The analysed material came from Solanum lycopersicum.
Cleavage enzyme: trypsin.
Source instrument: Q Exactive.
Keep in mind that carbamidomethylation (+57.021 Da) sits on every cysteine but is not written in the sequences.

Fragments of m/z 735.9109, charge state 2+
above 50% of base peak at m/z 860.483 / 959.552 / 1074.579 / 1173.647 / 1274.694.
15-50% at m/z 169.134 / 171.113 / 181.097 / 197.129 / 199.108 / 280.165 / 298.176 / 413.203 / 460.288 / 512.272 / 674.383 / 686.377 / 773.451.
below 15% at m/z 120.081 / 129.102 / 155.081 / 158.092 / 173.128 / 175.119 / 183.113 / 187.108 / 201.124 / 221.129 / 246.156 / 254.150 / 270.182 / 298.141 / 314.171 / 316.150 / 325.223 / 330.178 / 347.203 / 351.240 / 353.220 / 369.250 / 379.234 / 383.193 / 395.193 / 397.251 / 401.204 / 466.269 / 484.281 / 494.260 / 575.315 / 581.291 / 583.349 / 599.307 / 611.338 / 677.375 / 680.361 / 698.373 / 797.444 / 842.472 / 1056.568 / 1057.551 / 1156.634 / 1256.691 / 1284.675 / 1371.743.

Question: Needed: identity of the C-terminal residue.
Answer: Arginine, R.

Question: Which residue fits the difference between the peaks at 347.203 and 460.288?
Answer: For a gap of 113.085, the match is leucine or isoleucine (L/I), with residue mass 113.084.

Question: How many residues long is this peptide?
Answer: 14 residues long.

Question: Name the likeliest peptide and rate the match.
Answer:
1. VPTVDVSVVDLTAR (almost certain)

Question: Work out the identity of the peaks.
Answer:
m/z 158.092: y(1)-NH3
m/z 169.134: a(2)
m/z 171.113: int PT-CO
m/z 173.128: int TV-CO
m/z 175.119: y(1)
m/z 181.097: int PT-H2O
m/z 183.113: int TV-H2O
m/z 187.108: int VS
m/z 197.129: b(2)
m/z 199.108: int PT
m/z 201.124: int TV
m/z 246.156: y(2)
m/z 270.182: a(3)
m/z 280.165: b(3)-H2O
m/z 298.141: int TVD-H2O
m/z 298.176: b(3)
m/z 314.171: int VDV
m/z 316.150: int TVD
m/z 330.178: y(3)-NH3
m/z 347.203: y(3)
m/z 379.234: b(4)-H2O
m/z 401.204: int VDVS
m/z 413.203: int PTVD
m/z 460.288: y(4)
m/z 494.260: b(5)-H2O
m/z 512.272: b(5)
m/z 575.315: y(5)
m/z 583.349: a(6)
m/z 599.307: int PTVDVS
m/z 611.338: b(6)
m/z 674.383: y(6)
m/z 677.375: y(13)-H2O++
m/z 680.361: b(7)-H2O
m/z 686.377: y(13)++
m/z 698.373: b(7)
m/z 773.451: y(7)
m/z 797.444: b(8)
m/z 842.472: y(8)-H2O
m/z 860.483: y(8)
m/z 959.552: y(9)
m/z 1056.568: y(10)-H2O
m/z 1057.551: y(10)-NH3
m/z 1074.579: y(10)
m/z 1173.647: y(11)
m/z 1256.691: y(12)-H2O
m/z 1274.694: y(12)
m/z 1371.743: y(13)

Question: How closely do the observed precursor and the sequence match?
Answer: Since the calculated m/z is 735.9118, the error works out to -1.2 ppm.